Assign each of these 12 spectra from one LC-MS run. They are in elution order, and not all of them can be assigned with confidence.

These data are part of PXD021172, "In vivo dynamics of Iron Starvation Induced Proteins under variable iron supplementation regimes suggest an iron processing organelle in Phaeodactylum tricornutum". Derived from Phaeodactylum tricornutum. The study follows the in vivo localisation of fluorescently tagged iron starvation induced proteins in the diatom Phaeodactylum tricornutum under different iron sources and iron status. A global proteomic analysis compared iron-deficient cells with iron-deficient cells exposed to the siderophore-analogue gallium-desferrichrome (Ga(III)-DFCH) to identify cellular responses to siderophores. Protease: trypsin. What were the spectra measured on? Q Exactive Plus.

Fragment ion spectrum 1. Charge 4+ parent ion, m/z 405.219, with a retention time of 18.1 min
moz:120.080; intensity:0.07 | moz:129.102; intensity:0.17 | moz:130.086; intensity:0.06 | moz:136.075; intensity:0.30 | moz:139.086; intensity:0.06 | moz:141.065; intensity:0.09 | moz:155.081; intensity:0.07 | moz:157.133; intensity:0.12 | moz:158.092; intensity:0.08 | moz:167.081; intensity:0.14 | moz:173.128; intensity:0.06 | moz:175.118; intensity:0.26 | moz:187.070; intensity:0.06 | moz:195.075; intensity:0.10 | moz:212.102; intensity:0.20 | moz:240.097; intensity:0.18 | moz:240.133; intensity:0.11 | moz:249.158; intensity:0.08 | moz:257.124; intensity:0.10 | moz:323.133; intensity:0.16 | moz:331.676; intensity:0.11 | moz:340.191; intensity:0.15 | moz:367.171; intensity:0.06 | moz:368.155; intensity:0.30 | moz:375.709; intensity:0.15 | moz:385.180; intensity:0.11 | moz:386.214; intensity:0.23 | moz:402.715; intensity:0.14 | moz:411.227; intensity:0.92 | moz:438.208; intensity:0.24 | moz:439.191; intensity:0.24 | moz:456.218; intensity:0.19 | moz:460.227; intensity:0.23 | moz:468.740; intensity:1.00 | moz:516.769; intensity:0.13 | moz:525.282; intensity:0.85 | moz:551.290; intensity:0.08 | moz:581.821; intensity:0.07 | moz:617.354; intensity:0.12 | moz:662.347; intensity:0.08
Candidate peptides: no confident match

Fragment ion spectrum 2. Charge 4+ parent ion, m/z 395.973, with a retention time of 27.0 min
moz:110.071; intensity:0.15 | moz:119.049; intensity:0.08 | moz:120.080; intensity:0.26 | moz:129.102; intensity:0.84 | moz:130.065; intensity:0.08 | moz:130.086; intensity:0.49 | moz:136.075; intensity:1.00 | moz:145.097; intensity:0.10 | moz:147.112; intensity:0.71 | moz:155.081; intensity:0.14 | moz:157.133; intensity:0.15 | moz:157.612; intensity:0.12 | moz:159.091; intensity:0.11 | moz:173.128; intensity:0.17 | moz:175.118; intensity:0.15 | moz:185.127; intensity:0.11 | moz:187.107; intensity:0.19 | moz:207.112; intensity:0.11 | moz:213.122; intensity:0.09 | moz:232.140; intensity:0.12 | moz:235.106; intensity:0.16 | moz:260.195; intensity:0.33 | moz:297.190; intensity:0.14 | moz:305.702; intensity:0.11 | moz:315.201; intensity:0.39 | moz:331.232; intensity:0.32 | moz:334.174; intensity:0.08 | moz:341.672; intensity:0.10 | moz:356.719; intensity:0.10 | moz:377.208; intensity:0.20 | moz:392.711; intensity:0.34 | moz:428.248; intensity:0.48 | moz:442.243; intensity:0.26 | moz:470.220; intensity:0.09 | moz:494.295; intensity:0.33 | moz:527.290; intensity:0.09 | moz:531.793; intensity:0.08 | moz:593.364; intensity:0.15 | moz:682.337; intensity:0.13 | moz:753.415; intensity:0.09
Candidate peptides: not identified

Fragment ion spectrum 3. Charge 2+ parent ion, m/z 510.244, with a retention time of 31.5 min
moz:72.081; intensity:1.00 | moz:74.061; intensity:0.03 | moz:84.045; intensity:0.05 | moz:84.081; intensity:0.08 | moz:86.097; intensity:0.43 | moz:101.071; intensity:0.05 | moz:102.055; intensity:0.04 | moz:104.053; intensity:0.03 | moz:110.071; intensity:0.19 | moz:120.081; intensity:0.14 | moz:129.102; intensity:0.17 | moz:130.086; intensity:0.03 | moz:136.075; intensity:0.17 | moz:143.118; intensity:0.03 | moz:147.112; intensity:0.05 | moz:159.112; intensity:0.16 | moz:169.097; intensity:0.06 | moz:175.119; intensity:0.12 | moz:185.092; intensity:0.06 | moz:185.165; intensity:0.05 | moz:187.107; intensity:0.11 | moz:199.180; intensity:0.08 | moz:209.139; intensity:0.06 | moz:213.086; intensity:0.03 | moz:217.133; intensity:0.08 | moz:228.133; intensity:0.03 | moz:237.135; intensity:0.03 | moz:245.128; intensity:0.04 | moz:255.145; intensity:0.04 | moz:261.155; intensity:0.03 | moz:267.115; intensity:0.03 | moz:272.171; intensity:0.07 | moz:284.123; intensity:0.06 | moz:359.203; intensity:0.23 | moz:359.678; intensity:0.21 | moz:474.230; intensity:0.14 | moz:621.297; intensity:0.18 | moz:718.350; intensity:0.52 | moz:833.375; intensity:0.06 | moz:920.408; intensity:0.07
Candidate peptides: unidentified

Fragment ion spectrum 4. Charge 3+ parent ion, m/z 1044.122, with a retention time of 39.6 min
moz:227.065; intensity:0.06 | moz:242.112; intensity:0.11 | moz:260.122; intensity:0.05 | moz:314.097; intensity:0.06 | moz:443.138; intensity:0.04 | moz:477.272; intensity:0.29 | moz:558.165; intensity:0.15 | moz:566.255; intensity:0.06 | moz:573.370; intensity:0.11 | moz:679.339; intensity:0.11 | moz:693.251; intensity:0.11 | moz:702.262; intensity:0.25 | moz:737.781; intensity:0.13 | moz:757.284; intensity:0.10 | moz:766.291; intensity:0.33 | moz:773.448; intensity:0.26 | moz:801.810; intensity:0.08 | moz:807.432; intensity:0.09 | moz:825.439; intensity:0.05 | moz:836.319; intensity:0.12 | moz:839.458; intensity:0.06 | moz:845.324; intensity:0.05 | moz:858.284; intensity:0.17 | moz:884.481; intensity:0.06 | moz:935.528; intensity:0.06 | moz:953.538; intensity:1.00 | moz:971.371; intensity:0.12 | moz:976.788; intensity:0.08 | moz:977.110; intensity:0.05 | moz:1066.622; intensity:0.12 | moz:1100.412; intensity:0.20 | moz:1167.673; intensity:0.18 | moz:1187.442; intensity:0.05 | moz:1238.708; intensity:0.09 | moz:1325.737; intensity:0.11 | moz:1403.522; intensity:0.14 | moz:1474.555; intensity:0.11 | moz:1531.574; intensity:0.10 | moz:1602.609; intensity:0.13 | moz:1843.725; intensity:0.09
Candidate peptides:
1) STATTDNFSASC(cam)C(cam)AGPQAPLQRC(cam)C(cam)GGVTR	low
Assignments: 242.112 = b3-H2O, 260.122 = b3, 679.339 = y12-NH3++, 1403.522 = b13, 1474.555 = b14, 1531.574 = b15

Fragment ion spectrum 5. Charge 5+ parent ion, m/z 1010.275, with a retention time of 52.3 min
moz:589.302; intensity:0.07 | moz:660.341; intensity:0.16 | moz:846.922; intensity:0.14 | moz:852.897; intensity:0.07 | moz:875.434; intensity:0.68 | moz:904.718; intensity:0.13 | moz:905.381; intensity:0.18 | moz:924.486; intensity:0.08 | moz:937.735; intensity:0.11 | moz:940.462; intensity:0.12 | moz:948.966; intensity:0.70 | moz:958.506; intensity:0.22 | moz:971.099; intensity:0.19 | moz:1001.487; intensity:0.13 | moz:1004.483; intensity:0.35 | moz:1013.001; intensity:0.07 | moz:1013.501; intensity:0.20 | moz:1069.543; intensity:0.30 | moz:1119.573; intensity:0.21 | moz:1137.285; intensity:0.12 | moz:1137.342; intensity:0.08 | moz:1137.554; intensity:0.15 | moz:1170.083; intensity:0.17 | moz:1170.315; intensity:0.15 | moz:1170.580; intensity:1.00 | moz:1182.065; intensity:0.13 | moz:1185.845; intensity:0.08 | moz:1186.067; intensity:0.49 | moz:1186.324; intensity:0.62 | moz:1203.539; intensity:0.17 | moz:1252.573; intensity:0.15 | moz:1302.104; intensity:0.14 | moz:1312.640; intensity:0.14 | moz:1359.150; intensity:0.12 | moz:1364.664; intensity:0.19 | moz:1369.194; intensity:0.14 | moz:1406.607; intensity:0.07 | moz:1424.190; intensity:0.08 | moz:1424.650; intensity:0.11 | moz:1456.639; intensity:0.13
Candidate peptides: no peptide assigned

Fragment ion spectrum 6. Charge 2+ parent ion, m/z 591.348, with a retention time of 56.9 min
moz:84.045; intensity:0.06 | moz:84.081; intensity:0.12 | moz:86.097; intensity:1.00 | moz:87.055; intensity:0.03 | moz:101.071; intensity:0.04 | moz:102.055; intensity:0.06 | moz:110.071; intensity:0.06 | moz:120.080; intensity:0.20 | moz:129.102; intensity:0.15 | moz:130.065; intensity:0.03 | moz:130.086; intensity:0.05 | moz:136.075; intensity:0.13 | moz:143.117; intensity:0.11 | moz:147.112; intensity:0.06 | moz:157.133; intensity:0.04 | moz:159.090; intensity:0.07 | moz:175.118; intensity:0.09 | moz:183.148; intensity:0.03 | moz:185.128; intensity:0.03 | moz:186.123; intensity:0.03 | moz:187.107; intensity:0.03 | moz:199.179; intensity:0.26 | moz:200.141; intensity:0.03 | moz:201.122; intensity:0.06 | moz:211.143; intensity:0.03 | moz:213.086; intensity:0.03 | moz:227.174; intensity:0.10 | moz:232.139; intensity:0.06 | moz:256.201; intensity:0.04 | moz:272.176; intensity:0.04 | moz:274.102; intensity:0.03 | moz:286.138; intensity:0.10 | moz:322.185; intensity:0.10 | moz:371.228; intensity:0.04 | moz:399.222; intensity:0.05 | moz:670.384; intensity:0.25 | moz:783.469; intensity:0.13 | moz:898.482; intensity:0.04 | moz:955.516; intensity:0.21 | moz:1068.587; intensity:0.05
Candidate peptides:
1) LAVDLMHVKR	moderate
Assignments: 84.081 = imm. K-NH3, 86.097 = imm. L/I, 110.071 = imm. H, 157.133 = a2, 175.118 = y1, 185.128 = b2, 256.201 = a3, 286.138 = internal AVD, 371.228 = a4, 399.222 = b4, 670.384 = y5, 783.469 = y6, 898.482 = y7, 1068.587 = y9

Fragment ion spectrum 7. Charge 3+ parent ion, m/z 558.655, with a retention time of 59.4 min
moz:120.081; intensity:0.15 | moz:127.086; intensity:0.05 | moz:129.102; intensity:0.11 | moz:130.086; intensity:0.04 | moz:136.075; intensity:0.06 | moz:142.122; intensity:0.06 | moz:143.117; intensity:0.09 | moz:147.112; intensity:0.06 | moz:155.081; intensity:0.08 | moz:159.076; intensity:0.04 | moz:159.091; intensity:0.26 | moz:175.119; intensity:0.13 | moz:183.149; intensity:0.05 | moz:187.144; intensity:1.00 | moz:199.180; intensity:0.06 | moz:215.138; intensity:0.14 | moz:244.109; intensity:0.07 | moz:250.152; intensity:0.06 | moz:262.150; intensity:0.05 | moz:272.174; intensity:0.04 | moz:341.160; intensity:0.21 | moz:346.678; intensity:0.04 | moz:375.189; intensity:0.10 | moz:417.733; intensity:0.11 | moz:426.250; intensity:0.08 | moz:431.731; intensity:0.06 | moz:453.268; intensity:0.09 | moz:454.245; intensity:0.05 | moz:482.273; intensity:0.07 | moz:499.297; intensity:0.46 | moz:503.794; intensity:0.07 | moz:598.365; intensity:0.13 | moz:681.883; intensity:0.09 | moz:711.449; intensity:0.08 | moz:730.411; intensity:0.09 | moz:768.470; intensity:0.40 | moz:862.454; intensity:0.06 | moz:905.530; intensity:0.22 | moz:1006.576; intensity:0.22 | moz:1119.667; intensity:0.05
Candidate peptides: unknown

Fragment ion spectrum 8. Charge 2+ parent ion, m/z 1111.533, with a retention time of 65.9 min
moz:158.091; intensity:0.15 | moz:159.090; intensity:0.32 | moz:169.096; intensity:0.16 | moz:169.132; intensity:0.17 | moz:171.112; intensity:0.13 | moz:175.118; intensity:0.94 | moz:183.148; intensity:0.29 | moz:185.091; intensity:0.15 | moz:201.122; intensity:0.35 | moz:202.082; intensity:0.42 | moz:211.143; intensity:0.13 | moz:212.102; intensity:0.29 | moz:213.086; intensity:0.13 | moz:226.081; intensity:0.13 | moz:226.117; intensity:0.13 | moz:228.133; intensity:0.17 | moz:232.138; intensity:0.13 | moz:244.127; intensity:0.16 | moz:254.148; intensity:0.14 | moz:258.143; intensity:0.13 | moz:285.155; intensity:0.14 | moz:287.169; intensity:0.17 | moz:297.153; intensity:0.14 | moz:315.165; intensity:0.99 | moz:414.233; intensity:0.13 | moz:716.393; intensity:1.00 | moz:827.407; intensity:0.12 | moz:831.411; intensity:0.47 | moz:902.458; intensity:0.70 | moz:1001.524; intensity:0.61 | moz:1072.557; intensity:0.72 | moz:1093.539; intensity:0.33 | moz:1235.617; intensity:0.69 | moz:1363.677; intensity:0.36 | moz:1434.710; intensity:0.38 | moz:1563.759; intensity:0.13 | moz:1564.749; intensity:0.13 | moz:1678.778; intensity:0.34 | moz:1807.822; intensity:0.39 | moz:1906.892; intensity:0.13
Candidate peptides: not identified

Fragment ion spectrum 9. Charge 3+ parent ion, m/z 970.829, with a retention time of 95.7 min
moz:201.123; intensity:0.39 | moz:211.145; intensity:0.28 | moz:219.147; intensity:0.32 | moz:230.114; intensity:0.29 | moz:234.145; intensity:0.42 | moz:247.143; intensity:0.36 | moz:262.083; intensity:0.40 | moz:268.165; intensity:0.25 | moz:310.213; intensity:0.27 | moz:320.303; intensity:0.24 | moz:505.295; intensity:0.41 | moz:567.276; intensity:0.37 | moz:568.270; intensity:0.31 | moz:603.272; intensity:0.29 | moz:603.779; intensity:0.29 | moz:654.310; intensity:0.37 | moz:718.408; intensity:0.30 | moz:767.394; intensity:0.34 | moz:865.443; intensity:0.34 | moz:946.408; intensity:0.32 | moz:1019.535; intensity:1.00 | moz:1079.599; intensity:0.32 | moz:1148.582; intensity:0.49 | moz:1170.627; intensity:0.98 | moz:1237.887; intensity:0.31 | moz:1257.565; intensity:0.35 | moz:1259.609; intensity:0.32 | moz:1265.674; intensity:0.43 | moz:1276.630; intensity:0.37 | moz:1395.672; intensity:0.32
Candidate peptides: no peptide assigned

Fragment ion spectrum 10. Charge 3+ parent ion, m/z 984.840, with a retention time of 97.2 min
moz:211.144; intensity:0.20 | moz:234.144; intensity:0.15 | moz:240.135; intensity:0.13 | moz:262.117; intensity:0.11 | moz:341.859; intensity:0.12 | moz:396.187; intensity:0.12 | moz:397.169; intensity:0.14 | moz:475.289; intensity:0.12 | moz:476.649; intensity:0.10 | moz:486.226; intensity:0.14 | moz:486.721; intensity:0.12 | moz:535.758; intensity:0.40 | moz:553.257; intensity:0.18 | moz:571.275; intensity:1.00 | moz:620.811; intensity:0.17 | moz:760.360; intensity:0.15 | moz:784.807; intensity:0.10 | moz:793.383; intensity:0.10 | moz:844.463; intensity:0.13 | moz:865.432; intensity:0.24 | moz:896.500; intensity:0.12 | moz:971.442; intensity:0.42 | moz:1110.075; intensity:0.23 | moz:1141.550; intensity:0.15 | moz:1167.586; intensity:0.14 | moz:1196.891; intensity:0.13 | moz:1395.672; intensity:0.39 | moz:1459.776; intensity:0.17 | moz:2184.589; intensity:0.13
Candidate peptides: no peptide assigned

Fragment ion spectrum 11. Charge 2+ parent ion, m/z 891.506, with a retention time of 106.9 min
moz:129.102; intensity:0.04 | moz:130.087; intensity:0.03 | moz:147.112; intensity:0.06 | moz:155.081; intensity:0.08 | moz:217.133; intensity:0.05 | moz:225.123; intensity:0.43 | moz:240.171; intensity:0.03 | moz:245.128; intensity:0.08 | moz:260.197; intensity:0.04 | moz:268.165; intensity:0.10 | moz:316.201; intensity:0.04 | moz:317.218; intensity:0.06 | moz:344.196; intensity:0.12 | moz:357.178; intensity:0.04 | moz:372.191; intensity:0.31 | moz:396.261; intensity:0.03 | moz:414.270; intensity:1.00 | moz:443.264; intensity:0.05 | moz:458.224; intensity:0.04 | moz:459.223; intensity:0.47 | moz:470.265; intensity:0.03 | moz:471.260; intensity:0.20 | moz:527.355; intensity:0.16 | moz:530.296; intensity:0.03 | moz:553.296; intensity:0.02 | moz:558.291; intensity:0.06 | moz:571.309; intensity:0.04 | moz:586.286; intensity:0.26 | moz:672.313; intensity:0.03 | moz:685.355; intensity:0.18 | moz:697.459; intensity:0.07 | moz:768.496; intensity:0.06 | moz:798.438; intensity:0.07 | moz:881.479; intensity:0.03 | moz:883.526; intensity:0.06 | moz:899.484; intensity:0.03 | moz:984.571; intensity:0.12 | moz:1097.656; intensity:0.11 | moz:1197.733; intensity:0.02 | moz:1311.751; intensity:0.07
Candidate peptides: no confident match

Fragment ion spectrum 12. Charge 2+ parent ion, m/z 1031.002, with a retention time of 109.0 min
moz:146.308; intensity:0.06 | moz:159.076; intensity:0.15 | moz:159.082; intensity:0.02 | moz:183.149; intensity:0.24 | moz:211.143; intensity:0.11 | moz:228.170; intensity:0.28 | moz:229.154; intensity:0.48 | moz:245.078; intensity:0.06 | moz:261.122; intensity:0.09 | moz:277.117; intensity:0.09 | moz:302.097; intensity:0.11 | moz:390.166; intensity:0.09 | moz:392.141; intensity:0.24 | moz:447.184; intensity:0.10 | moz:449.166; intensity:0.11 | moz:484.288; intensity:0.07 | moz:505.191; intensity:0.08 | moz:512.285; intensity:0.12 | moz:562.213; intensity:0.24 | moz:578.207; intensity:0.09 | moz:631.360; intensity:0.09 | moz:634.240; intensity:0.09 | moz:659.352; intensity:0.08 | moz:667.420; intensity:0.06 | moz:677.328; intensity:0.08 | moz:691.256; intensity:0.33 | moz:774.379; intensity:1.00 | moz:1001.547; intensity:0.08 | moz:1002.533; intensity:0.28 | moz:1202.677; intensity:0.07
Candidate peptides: no confident match